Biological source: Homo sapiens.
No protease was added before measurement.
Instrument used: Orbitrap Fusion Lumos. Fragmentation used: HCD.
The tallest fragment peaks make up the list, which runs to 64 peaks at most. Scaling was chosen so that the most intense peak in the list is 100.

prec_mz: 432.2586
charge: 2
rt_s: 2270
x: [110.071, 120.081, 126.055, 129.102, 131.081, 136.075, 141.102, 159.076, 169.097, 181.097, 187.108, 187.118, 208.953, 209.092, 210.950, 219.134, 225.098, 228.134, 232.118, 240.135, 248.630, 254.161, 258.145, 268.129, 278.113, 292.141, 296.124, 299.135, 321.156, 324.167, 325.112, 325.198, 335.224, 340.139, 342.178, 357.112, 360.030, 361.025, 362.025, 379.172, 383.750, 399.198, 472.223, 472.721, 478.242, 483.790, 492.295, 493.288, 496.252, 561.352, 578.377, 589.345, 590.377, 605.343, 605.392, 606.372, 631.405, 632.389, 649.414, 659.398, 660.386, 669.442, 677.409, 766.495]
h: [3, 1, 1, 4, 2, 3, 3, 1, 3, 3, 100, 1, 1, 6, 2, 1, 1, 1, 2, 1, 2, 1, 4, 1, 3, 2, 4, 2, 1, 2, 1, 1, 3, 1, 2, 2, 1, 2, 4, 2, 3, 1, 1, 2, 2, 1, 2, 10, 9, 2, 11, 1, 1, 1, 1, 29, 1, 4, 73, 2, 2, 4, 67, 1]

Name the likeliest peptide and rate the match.
RPAPALAPA
How sure: firm, 99%

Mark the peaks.
187.108  y2
258.145  y3
254.161  b2
325.198  b3
493.288  b5
606.372  b6
677.409  b7
169.097  y2-H2O
240.135  y3-H2O
589.345  b6-NH3
659.398  b7-H2O
660.386  b7-NH3
578.377  a6
649.414  a7

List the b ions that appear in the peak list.
b2, b3, b5, b6 and b7.